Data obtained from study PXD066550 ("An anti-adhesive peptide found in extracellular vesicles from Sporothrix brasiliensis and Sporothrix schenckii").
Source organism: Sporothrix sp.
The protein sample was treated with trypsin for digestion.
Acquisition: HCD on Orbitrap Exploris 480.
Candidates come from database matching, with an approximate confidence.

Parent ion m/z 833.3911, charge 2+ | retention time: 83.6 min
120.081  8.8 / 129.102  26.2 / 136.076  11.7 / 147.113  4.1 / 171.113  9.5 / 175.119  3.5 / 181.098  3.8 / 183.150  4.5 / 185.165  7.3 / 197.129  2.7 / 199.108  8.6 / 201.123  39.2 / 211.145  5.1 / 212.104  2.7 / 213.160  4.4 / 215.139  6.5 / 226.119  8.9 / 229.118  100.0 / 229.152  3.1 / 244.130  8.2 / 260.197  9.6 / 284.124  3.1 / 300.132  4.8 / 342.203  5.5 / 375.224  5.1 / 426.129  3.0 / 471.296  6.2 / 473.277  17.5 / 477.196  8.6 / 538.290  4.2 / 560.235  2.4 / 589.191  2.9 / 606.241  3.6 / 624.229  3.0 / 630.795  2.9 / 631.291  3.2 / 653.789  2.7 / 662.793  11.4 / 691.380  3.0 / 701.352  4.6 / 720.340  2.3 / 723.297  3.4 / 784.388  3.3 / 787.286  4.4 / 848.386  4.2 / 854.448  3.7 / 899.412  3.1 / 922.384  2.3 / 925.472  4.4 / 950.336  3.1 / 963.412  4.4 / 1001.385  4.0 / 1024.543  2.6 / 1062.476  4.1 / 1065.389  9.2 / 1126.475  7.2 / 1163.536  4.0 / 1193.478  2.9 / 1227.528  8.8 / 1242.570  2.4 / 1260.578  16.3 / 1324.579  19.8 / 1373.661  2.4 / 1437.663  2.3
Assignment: VELPTYDM[+15.9949]YYDKL (prob. 99%)
Modified residues: oxidation on M8
Formula: C77H112N14O25S
Cleavages seen: 10 of 12
From protein: Elongation factor 2 (EFT2, A0ABP0AJT9)
Observed mass: 1664.768 Da
Ions assigned: Imm-Y 136.076; internal PT-CO 171.113; internal PT-H2O 181.098; internal LP-CO 183.150; internal PT 199.108; a2 201.123; internal LP 211.145; b2 229.118; internal DK 244.130; y2 260.197; b3 342.203; y3 375.224; internal PTYD 477.196; y4 538.290; y10-CH4SO(2+) 630.795; y10-H2O(2+) 653.789; y10(2+) 662.793; y5 701.352; y6-CH4SO 784.388; y6 848.386; y7-CH4SO 899.412; y7 963.412; y8-CH4SO 1062.476; y8 1126.475; y9 1227.528; y10-CH4SO 1260.578; y10 1324.579; y11-CH4SO 1373.661; y11 1437.663